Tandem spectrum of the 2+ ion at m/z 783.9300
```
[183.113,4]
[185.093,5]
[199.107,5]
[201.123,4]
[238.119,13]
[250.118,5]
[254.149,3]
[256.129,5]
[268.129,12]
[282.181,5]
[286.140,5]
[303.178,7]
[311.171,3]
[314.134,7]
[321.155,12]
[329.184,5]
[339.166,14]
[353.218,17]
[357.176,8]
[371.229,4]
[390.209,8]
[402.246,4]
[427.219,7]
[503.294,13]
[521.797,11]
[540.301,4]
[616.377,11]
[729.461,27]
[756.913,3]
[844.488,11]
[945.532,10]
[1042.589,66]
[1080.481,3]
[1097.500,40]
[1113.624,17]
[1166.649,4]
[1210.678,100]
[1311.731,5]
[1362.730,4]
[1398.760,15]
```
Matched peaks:
mz,ion
1210.68,y12
1042.59,y10
729.46,y7
1113.62,y11
1398.76,y14
339.17,b4-H2O
238.12,b3-H2O
503.29,y5
268.13,internal PST-H2O
844.49,y8
616.38,y6
521.80,y10 2+
945.53,y9
357.18,b4
427.22,internal PTDL
303.18,y3
314.13,internal PTD
256.13,b3
199.11,internal TP
185.09,internal PS
286.14,internal PST
329.18,a4
1311.73,y13
183.11,internal TV-H2O
402.25,y4
201.12,internal TV
540.30,internal PTDLI
Assignment: APSTPAPTDLITVAGR
Confidence: very high, 99%
Competing matches: none found
Modified residues: none | Chemical formula: C68H115N19O23 | Theoretical neutral mass: 1565.8413 Da | Precursor error: +2.6 ppm | Share of listed intensity explained: 78% | Bond coverage: 12 of 15 | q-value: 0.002 | From protein: Uncharacterized protein (LMXM_29_0805, E9B0K8) | Species: Leishmania mexicana | Cleavage: one end was not made by the enzyme

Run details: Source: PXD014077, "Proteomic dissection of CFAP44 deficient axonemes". Species of origin: Leishmania mexicana MHOM/GT/2001/U1103. Promastigotes extracted with 1% octylglucoside, then 1M NaCl; flagellar skeletons purified by sucrose gradient centrifugation; FASP tryptic digestion; LC-MS/MS on Q Exactive; label-free quantitation (SINQ). Conditions of this sample: strain: MHOM/GT/2001/U1103 Cas9 T7; material: flagellar skeletons (axonemes) of promastigotes; genotype: parental (Cas9 T7); extract: detergent- and salt-insoluble flagellar skeleton fraction. The peptides come from proteins digested with trypsin. Instrument and fragmentation method: Q Exactive, HCD.